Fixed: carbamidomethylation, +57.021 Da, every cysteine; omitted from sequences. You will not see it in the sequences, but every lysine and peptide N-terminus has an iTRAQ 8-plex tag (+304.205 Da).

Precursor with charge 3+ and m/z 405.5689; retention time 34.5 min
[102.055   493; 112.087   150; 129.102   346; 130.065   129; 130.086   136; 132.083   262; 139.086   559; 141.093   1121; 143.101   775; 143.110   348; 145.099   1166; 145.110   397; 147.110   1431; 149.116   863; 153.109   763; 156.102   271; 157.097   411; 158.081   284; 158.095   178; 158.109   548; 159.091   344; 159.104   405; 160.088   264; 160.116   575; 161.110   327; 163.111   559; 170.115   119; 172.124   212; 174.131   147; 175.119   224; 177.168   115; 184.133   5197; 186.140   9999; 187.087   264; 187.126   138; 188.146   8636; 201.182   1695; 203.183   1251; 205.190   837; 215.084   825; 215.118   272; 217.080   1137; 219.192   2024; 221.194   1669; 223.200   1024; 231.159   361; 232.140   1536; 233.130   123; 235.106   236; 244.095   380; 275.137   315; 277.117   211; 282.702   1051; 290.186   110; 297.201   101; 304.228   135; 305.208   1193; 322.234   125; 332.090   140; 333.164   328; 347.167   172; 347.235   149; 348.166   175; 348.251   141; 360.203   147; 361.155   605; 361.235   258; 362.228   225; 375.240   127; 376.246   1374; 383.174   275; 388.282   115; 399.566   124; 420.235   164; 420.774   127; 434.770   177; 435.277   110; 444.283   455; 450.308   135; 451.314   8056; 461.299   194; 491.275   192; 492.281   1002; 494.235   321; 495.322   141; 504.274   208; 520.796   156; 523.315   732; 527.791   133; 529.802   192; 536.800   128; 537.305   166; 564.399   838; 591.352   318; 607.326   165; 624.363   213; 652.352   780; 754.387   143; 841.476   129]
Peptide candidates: {"RFLFDGR": "85%"}
Formula: C49[13C]7H87N16[15N]O13 | Matched intensity: 7% | Cleavages seen: 6 of 6 | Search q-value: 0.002 | Protein's organism: Penaeus vannamei | Neutral mass: 1213.685 Da
Annotated peaks:
175.119  y1
232.140  y2
347.167  y3
494.235  y4
607.326  y5
754.387  y6
231.159  b1^2+
361.235  b3^2+
434.770  b4^2+
492.281  b5^2+
520.796  b6^2+
158.095  y1-NH3
591.352  b2-NH3
399.566  prec-H2O^3+
112.087  imm(R-NH3)

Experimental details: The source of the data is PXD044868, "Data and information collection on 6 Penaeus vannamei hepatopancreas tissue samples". The analysed material came from Penaeus vannamei. Recorded for this sample: material: hepatopancreas; treatment: white spot syndrome virus infection; time: 12 h post infection. Enzyme used for proteolysis: trypsin. Data were collected on Q Exactive HF.